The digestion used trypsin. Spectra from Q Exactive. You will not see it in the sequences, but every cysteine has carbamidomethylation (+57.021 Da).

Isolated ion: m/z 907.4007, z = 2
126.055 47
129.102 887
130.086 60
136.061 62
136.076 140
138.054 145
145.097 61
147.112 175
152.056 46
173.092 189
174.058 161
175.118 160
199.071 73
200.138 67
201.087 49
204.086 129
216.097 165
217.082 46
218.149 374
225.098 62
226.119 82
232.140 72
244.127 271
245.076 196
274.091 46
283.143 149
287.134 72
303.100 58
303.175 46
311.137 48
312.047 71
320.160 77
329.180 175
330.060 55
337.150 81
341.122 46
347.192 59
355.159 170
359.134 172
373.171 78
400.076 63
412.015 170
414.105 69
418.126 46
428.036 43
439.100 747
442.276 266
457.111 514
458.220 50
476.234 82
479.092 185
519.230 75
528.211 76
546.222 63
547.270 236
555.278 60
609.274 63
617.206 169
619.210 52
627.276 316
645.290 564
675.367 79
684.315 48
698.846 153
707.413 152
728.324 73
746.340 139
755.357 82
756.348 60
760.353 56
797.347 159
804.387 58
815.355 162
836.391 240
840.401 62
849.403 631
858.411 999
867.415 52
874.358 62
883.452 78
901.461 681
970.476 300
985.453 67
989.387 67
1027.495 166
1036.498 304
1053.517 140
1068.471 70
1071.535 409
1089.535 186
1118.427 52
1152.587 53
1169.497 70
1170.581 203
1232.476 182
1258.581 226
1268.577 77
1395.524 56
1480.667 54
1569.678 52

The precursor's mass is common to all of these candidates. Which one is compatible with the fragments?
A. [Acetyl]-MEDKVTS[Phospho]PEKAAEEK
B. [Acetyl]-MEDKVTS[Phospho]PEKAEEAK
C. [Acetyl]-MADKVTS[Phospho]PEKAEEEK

B: [Acetyl]-MEDKVTS[Phospho]PEKAEEAK.

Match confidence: 0.99
Interpreted peaks: y1-H2O 129.102; y1-NH3 130.086; y1 147.112; b1 174.058; y2-H2O 200.138; y2 218.149; b2 303.100; y3-H2O 329.180; y3 347.192; int(EDK-H2O) 355.159; int(EDK) 373.171; b3 418.126; y4-H2O 458.220; y4 476.234; b4-H2O 528.211; b4 546.222; y5 547.270; int(PEKAE) 555.278; b5-H2O 627.276; b5 645.290; y6 675.367; int(PEKAEE) 684.315; y12++ 698.846; b6-H2O 728.324; b6 746.340; y13++ 756.348; b7-H3PO4 815.355; prec-H3PO4++ 858.411; y8-H2O 883.452; y8 901.461; y9-H3PO4 970.476; y9 1068.471; y10-H3PO4 1071.535; y10 1169.497; y11 1268.577